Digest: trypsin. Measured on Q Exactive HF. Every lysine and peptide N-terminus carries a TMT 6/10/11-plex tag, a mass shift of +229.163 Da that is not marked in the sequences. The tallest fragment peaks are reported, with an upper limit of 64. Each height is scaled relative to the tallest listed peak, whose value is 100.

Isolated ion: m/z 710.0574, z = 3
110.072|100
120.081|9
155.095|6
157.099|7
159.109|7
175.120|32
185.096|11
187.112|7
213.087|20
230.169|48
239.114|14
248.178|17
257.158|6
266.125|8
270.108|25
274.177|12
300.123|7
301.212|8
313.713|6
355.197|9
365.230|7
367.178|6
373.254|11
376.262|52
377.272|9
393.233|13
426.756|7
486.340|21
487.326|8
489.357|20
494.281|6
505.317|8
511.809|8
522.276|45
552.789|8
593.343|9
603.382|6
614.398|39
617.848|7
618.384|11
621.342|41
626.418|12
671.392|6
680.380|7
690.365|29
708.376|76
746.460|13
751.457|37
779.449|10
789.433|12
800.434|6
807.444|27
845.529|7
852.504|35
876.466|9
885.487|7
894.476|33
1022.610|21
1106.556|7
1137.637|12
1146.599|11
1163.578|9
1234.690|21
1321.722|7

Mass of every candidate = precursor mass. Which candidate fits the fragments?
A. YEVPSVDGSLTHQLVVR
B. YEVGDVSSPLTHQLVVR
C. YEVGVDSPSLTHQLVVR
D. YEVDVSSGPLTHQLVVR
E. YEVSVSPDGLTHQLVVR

Choose E, YEVSVSPDGLTHQLVVR. Matched b and y ions by option: 11 for A, 11 for B, 11 for C, 11 for D and 21 for E.

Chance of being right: 99%
Marked peaks:
y1: 175.12
y3: 373.25
y4: 486.34
y5: 614.40
y6: 751.46
y7: 852.50
y7++: 426.76
y9: 1022.61
y9++: 511.81
y10: 1137.64
y11: 1234.69
y11++: 617.85
y12: 1321.72
b1: 393.23
b2: 522.28
b3: 621.34
b4: 708.38
b5: 807.44
b6: 894.48
b8: 1106.56
b9: 1163.58
y2-NH3: 257.16
b4-H2O: 690.37
b5-H2O: 789.43
b6-H2O: 876.47
a2: 494.28
a4: 680.38
a5: 779.45
PD internal: 213.09
TH internal: 239.11
HQ internal: 266.13
PDG internal: 270.11
Imm-H: 110.07
whole tag: 230.17